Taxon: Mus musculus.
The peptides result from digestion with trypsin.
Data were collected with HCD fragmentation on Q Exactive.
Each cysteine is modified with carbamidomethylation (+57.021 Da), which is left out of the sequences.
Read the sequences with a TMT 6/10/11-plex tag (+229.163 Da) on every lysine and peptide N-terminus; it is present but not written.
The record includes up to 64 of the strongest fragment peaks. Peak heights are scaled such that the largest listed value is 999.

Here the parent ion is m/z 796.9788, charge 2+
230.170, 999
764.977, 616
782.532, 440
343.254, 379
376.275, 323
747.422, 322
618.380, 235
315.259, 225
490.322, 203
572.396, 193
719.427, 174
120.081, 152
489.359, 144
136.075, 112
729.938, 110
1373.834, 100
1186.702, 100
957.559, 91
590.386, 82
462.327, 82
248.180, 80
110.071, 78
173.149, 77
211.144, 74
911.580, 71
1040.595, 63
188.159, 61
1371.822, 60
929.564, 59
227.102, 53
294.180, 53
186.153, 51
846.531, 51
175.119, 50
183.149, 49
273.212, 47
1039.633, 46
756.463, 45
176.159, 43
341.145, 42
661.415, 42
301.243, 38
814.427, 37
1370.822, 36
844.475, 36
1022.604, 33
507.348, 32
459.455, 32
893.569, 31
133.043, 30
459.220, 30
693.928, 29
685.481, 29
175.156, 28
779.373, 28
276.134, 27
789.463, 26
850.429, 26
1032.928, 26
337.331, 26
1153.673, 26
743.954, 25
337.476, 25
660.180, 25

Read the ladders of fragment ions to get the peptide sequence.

With a charge of 2+, the precursor at m/z 796.9788 amounts to 1591.943 Da as a neutral molecule.

y series read C-terminus first; origin at water plus a proton (19.018):
y1 376.275: +357.257 = K(+229.16)
y2 489.359: +113.084 = L/I
y? 846.531: +357.172 = a stretch of undetermined residues
Whole peptide (MH+) minus the last y ion: 746.42 = a stretch of undetermined residues

b ions, from the N-terminus, starting at a proton (1.007):
b1 343.254: +342.247 = L/I with the terminal +229.16
b2 490.322: +147.068 = F
b3 618.380: +128.058 = Q
b4 747.422: +129.042 = E
b5 844.475: +97.053 = P
b6 957.559: +113.084 = L/I
Step from the last b ion to MH+ less water: 617.38 = a stretch of undetermined residues

Given the precursor mass, the b ion at 957.559 and the y ion at 489.359 break bonds that are 147.04 apart: M(+15.99)

We match the spectrum to LFQEPLM(+15.99)LK, calculated mass 1591.941 Da. Caveat: nothing in these steps tells L from I.

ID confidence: 0.99
Assigned peaks: F immonium (120.081); cleaved tag (230.170); a1 (315.259); b1 (343.254); y1 (376.275); a2 (462.327); y2 (489.359); b2 (490.322); y3-CH4SO (572.396); a3 (590.386); b3 (618.380); y4-CH4SO (685.481); a4 (719.427); b4 (747.422); p-CH4SO(2+) (764.977); y5-CH4SO (782.532); b5 (844.475); y5 (846.531); y6-CH4SO (911.580); a6 (929.564); b6 (957.559); y7-CH4SO (1039.633); b7-CH4SO (1040.595); b8-CH4SO (1153.673); y8-CH4SO (1186.702)